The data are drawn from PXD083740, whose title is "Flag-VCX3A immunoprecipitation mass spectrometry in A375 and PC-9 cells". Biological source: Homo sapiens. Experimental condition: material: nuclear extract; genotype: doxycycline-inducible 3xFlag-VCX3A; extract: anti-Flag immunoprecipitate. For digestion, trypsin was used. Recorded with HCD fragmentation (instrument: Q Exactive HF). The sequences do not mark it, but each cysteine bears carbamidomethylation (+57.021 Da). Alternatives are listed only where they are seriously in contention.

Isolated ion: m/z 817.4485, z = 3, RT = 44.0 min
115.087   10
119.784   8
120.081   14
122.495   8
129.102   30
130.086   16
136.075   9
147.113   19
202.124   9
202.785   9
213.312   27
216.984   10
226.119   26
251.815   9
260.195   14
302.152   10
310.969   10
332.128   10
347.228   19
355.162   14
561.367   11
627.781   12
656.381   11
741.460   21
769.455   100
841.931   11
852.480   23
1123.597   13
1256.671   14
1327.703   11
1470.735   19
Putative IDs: {"IRELGSLPQEAFEKYQTLSLK": "high"}
Modified residues: none
Elemental formula: C111H180N28O34
Theoretical neutral mass: 2449.3217 Da
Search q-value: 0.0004
Organism: Homo sapiens
Measured neutral mass: 2449.324 Da
Stretches of unproven order: I1-S6, P8-E10, F12-E13, Y15-Q16, T17-L18
Explained peaks:
| m/z | ion |
|---|---|
| 120.08 | imm(F) |
| 129.10 | y1-H2O |
| 130.09 | y1-NH3 |
| 136.08 | imm(Y) |
| 147.11 | y1 |
| 226.12 | int. PQ |
| 260.20 | y2 |
| 347.23 | y3 |
| 355.16 | int. PQE |
| 561.37 | y5 |
| 656.38 | b6 |
| 741.46 | a7 |
| 769.46 | b7 |
| 852.48 | y7 |
| 1123.60 | b10 |
| 1256.67 | y10 |
| 1327.70 | y11 |
| 1470.74 | b13 |